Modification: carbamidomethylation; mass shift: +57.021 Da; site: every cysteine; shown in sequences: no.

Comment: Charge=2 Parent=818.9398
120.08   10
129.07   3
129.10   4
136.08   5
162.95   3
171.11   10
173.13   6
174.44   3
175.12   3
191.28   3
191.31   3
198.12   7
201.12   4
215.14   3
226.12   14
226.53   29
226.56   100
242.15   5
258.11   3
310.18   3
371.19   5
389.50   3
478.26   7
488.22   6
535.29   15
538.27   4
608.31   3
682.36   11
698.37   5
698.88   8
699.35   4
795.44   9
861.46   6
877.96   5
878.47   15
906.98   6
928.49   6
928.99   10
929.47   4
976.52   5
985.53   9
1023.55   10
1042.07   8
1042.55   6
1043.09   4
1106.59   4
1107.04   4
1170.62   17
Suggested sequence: AGLPQFDILFGPAYK (very strong)
Modifications: none
Elemental formula: C80H117N17O20
Calculated monoisotopic mass: 1635.8661 Da
Precursor error: -0.6 ppm
Matched intensity: 27%
Bond coverage: 8 of 14
Precursor neutral mass: 1635.865 Da
Residues whose order the peaks leave open: A1-G2, P4-Q5, D7-I8, P12-K15
Fragment matches:
y(10): 1170.62
y(5): 535.29
GPA internal: 226.12
y(6): 682.36
y(9): 1023.55
Imm-F: 120.08
y(7): 795.44
y(4): 478.26
y(12)(2+): 698.37
Imm-Y: 136.08
b(3): 242.15
y(1)-H2O: 129.10
b(2): 129.07

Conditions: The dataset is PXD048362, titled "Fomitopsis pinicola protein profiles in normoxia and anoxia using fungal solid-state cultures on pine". The sample is from Fomitopsis pinicola. Proteins were proteolysed with trypsin. Instrument of acquisition: Orbitrap Exploris 480.